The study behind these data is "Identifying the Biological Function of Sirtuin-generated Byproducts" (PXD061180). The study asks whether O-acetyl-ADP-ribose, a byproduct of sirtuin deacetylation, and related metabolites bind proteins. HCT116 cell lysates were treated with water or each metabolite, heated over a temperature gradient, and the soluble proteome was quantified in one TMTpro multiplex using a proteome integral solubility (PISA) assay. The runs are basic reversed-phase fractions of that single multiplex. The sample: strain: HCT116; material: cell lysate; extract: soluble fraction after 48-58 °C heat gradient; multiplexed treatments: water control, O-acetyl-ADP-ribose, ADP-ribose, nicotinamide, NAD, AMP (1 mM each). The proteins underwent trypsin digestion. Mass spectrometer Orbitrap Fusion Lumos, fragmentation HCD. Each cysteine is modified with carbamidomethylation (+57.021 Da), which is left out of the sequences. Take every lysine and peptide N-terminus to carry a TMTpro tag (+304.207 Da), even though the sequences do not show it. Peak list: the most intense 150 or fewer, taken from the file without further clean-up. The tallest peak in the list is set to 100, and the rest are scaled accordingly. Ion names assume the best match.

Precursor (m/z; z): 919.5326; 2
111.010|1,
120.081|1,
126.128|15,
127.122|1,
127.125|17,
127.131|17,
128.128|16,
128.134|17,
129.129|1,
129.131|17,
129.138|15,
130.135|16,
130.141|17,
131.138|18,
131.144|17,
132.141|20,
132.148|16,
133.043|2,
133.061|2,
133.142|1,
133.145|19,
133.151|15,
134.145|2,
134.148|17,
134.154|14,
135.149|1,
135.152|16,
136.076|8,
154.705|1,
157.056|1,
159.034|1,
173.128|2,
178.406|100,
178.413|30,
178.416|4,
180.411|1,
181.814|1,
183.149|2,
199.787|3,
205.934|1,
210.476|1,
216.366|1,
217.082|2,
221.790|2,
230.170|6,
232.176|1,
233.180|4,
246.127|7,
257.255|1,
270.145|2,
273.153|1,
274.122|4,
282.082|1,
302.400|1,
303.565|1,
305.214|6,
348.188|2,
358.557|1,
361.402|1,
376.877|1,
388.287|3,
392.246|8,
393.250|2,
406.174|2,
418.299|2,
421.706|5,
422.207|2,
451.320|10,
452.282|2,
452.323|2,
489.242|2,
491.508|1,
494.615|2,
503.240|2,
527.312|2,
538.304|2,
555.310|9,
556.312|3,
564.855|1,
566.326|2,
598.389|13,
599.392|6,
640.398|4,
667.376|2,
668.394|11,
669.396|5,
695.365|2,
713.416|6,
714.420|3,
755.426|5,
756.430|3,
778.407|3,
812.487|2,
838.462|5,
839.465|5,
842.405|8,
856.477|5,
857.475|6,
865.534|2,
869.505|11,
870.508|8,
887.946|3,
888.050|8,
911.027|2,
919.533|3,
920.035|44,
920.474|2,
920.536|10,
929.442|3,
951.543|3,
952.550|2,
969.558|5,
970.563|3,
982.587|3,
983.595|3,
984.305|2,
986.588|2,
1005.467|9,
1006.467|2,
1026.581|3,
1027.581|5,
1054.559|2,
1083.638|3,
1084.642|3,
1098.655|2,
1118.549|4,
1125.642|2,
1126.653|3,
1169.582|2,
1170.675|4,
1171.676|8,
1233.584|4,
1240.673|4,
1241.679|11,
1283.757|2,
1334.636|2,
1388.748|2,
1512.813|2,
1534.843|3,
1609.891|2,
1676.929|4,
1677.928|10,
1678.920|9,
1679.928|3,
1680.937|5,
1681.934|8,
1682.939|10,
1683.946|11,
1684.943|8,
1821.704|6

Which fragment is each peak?
132.141 → reporter
133.145 → reporter
131.138 → reporter
127.125 → reporter
129.131 → reporter
127.131 → reporter
131.144 → reporter
130.141 → reporter
134.148 → reporter
128.134 → reporter
135.152 → reporter
128.128 → reporter
130.135 → reporter
132.148 → reporter
133.151 → reporter
126.128 → reporter
129.138 → reporter
134.154 → reporter
598.389 → y2
869.505 → y5
668.394 → b3
451.320 → y1
555.310 → b2
870.508 → y5 isotope
392.246 → b1
136.076 → immonium Y
305.214 → intact tag
599.392 → y2 isotope
713.416 → y3
969.558 → b6
669.396 → b3 isotope
755.426 → b4
856.477 → b5
838.462 → b5-18
1240.673 → b9
640.398 → a3
1170.675 → y8
1126.653 → b8 isotope
1026.581 → b7
919.533 → prec^2+
983.595 → y6 isotope
1083.638 → y7
714.420 → y3 isotope
970.563 → b6 isotope
756.430 → b4 isotope
982.587 → y6
951.543 → b6-18
556.312 → b2 isotope
1084.642 → y7 isotope
1125.642 → b8
911.027 → prec-17^2+
1283.757 → y9
952.550 → b6-18 isotope
527.312 → a2
393.250 → b1 isotope
812.487 → y4
452.323 → y1 isotope
134.145 → reporter
120.081 → immonium F
129.129 → reporter
127.122 → reporter
133.142 → reporter
135.149 → reporter

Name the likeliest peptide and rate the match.
SYISTIGVDFK
Match confidence: very high, 99%
Competing matches: n/a

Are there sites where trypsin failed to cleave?
Missed cleavages: none.

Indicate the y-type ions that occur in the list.
y1, y2, y3, y4, y5, y6, y7, y8 and y9.

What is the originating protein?
Ras-related protein Rab-1A (RAB1A, P62820), residues 39 to 49; the same sequence is also encoded elsewhere (other genes: 2).

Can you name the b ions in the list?
b1, b2, b3, b4, b5, b6, b7, b8 and b9.